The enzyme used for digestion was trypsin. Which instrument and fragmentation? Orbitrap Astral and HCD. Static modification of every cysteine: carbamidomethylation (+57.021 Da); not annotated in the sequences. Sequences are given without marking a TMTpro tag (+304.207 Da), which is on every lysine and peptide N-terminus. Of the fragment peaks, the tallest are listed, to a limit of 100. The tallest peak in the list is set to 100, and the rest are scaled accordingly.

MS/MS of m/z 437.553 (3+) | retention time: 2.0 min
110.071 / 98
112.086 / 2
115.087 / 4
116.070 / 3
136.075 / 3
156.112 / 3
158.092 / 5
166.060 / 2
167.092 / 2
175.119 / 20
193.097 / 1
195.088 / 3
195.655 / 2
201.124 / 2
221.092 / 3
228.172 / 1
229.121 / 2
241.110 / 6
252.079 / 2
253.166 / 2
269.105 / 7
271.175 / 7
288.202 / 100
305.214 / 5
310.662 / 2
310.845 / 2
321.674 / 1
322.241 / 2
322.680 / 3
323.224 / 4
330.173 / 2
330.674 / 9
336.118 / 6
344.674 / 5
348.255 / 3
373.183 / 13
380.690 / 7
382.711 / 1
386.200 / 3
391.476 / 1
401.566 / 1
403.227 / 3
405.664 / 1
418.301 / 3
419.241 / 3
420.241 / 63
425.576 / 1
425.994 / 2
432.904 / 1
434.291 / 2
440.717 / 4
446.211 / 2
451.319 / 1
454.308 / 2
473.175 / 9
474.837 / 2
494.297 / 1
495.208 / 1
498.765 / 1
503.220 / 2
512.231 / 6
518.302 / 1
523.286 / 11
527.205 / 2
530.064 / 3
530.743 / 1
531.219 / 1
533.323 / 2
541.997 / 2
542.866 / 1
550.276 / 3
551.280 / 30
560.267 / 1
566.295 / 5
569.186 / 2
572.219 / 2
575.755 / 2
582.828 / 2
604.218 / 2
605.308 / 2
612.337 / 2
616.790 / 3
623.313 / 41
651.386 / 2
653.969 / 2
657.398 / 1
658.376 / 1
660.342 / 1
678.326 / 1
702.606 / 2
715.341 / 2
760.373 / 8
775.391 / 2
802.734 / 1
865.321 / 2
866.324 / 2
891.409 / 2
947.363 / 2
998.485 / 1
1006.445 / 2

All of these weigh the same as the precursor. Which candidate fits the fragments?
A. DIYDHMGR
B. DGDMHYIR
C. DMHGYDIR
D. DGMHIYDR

Chosen: C (DMHGYDIR). Per candidate, the matched b and y ions number 5 for A, 6 for B, 14 for C and 6 for D.

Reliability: 99%
Labelled peaks:
| m/z | ion |
|---|---|
| 110.071 | H immonium |
| 112.086 | R-NH3 immonium |
| 136.075 | Y immonium |
| 158.092 | y1-NH3 |
| 167.092 | internal HG-CO |
| 175.119 | y1 |
| 193.097 | internal GY-CO |
| 195.088 | internal HG |
| 221.092 | internal GY |
| 241.110 | internal MH-CO |
| 269.105 | internal MH |
| 271.175 | y2-NH3 |
| 288.202 | y2 |
| 305.214 | intact tag |
| 336.118 | internal GYD |
| 344.674 | b3²⁺ |
| 373.183 | b4²⁺ |
| 380.690 | y6²⁺ |
| 386.200 | y3-NH3 |
| 403.227 | y3 |
| 420.241 | b1 |
| 446.211 | y7²⁺ |
| 473.175 | internal HGYD |
| 503.220 | b6-H2O²⁺ |
| 512.231 | b6²⁺ |
| 523.286 | a2 |
| 551.280 | b2 |
| 566.295 | y4 |
| 605.308 | y5-H2O |
| 623.313 | y5 |
| 660.342 | a3 |
| 760.373 | y6 |
| 891.409 | y7 |